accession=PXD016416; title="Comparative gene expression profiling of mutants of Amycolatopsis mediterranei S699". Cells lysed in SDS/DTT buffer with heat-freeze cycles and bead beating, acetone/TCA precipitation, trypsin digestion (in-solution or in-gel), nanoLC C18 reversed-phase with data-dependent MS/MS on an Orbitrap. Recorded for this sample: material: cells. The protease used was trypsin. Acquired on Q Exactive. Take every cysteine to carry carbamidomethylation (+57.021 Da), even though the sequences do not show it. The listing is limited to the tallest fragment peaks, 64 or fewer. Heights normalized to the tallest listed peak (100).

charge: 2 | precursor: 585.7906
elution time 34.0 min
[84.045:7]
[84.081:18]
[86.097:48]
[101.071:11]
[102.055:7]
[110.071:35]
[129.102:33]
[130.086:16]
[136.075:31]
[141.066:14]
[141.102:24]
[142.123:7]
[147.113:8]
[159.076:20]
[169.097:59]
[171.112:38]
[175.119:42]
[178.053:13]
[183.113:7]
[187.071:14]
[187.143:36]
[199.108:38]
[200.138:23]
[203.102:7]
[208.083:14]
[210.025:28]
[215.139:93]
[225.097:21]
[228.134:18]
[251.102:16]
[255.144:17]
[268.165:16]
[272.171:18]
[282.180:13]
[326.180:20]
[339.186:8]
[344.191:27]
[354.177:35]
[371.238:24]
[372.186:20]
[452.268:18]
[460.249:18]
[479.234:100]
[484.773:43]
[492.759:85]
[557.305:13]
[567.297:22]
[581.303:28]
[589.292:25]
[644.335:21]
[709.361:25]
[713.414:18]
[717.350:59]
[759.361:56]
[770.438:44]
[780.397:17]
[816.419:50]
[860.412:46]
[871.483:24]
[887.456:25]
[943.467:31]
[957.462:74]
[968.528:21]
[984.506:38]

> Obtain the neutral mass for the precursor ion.
A neutral mass of 1169.567 Da follows from (m/z − 1.00728) × 2.

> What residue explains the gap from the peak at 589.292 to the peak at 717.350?
A residue mass of 128.059, that of glutamine (Q), matches the observed gap of 128.058.

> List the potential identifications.
GEPAVQEAVDR - 99%

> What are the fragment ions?
imm E-H2O: 84.05
imm Q: 101.07
imm E: 102.06
a2: 159.08
y1: 175.12
b2: 187.07
int. PAV: 268.17
y3-NH3: 372.19
y4: 460.25
y9^2: 492.76
y5: 589.29
y6: 717.35
y7: 816.42
y8: 887.46
y9: 984.51
Probable co-eluting peptide: ITPTDSADVPR (2+), giving b2 215.14, y2 272.17, y3 371.24, y5 557.31, y6 644.34, y7 759.36, y8 860.41, y9 957.46